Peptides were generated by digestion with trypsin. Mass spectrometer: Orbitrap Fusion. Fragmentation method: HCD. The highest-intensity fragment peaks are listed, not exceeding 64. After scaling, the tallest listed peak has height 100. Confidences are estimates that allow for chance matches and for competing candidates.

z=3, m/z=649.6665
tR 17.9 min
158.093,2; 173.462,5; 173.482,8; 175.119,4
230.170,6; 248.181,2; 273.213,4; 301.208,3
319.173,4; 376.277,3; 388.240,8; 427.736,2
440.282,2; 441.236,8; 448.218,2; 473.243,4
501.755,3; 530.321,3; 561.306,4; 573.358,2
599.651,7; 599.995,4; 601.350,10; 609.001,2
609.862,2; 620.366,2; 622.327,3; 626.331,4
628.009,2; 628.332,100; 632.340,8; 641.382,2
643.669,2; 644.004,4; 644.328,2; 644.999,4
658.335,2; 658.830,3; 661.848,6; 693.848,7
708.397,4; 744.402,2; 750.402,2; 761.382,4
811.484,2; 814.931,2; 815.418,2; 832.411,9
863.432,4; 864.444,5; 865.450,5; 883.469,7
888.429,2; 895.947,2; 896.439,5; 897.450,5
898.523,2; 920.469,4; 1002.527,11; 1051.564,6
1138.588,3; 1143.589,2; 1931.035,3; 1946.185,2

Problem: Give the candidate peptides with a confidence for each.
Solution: (tmt)-ARPM(ox)EDGLAEAIESGR
Chance of being right: 0.95
Alternatives: none

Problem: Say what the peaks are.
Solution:
y1-NH3	158.093
y1	175.119
intact tag	230.170
a1	273.213
b1	301.208
y3	319.173
b2-NH3	440.282
y4	448.218
b6++	473.243
b7++	501.755
y5	561.306
p-CH4SO+++	628.332
y6	632.340
p-H2O+++	643.669
p-NH3+++	644.004
b10++	658.335
b11++	693.848
b12++	750.402
y7	761.382
b13++	814.931
y8	832.411
y10	1002.527

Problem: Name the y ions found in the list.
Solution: y1, y3, y4, y5, y6, y7, y8 and y10.

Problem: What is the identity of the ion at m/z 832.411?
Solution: That's y8 at m/z 832.411, in other words the last 8 residues (AEAIESGR), charge 1+.